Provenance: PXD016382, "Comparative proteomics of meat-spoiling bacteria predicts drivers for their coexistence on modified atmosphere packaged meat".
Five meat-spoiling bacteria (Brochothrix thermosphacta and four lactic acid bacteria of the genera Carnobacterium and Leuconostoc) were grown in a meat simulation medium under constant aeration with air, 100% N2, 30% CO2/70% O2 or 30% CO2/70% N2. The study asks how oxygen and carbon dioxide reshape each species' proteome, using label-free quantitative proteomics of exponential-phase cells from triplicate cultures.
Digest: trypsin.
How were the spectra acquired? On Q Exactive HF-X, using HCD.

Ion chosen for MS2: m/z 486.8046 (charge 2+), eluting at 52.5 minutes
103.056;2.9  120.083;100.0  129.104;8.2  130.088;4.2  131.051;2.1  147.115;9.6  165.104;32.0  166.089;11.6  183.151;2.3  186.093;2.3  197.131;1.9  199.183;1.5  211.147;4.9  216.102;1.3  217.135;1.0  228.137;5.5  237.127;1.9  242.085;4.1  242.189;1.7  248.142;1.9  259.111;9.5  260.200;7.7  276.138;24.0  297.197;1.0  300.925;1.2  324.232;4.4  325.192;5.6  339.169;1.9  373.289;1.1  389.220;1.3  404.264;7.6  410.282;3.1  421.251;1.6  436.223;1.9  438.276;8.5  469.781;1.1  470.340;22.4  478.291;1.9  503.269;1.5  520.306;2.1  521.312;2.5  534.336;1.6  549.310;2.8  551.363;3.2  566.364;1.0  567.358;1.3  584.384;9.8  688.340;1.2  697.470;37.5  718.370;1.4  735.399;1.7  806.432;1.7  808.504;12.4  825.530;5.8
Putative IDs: {"FQLNPLIK": 0.99}
Modifications: none | Formula: C47H77N11O11 | Monoisotopic mass: 971.5804 Da | Precursor mass error: +14.6 ppm | Explained intensity: 74% | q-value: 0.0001 | Neutral mass: 971.595 Da | Order not shown by the fragments: none
Peak annotations: 120.083 [imm. F], 129.104 [y1-H2O], 130.088 [y1-NH3], 147.115 [y1], 183.151 [internal PL-CO], 211.147 [internal PL], 228.137 [internal LN], 242.189 [y2-H2O], 248.142 [a2], 259.111 [b2-NH3], 260.200 [y2], 276.138 [b2], 324.232 [internal PLI], 325.192 [internal LNP], 373.289 [y3], 389.220 [b3], 438.276 [internal LNPL], 470.340 [y4], 478.291 [prec-NH3^2], 503.269 [b4], 567.358 [y5-NH3], 584.384 [y5], 697.470 [y6], 808.504 [y7-NH3], 825.530 [y7]